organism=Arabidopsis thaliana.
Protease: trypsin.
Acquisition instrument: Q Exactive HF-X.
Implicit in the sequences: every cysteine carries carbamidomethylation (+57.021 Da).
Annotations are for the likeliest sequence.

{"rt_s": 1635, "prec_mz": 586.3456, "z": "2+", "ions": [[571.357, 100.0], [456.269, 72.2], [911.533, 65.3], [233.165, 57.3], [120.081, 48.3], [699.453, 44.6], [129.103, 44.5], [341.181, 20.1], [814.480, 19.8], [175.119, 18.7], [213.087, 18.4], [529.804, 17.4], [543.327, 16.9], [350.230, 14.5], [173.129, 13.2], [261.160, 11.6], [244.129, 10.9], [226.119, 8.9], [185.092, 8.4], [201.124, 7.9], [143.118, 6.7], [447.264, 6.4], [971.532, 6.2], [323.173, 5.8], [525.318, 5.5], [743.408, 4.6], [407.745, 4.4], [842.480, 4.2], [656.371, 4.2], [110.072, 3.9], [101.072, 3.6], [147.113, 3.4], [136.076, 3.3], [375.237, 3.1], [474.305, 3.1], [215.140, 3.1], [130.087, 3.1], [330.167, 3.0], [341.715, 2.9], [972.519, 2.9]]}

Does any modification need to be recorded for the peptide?
Modifications to report: none.

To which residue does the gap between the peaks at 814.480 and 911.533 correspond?
A residue mass of 97.053, that of proline (P), matches the observed gap of 97.053.

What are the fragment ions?
175.119 -> y1 +R, 375.237 -> y3 +TV, 474.305 -> y4 +V, 571.357 -> y5 +P, 699.453 -> y6 +K, 350.230 -> y6^2, 814.480 -> y7 +D, 407.745 -> y7^2, 911.533 -> y8 +P, 456.269 -> y8^2, 529.804 -> y9^2 +F, 261.160 -> b2 +IF, 341.715 -> y6-NH3^2, 447.264 -> y8-H2O^2, 341.181 -> b6-NH3^2, 233.165 -> a2, 173.129 -> internal VT-CO, 185.092 -> internal PD-CO, 201.124 -> internal VT, 213.087 -> internal PD, 244.129 -> internal DK, 120.081 -> immonium F

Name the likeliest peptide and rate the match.
IFPDKPVTVR (high, 99%)

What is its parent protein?
Large ribosomal subunit protein uL16c (rpl16, P56793), residues 68 to 77.